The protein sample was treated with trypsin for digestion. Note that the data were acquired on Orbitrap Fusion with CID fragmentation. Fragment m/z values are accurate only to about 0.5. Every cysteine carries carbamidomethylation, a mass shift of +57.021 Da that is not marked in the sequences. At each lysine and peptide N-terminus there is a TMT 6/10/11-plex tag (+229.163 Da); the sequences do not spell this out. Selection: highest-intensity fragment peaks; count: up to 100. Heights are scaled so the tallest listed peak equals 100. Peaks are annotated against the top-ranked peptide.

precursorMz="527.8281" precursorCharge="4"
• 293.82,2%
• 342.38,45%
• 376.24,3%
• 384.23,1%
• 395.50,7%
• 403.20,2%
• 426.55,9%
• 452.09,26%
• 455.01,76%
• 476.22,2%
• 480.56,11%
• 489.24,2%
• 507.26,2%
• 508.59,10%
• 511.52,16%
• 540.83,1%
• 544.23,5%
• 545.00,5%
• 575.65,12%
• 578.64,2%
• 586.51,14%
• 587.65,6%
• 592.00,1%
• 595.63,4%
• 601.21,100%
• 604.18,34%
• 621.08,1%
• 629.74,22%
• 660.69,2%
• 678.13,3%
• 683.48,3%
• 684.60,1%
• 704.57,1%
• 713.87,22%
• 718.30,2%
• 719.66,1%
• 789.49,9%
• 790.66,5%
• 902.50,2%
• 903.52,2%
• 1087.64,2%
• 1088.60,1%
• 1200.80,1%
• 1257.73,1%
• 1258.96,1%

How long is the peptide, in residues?
A total of 16 residues.

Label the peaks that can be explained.
293.82 (y3++), 342.38 (y4++), 376.24 (y1), 426.55 (y6++), 452.09 (b6++), 455.01 (y7++), 480.56 (b7++), 511.52 (y8++), 544.23 (b8++), 575.65 (y9++), 586.51 (y3), 587.65 (y3 isotope), 601.21 (b9++), 604.18 (y10++), 629.74 (b10++), 678.13 (b11++), 683.48 (y4), 684.60 (y4 isotope), 713.87 (b12++), 718.30 (b4), 789.49 (b5), 790.66 (b5 isotope), 902.50 (b6), 903.52 (b6 isotope), 1087.64 (b8), 1088.60 (b8 isotope), 1200.80 (b9), 1257.73 (b10)

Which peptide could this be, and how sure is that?
LFVEALGQIGPAPPLK, very high, 99%

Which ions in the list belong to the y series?
y1, y3, y4, y6, y7, y8, y9 and y10.

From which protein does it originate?
Multifunctional protein CAD (CAD, P27708), residues 1435 to 1450.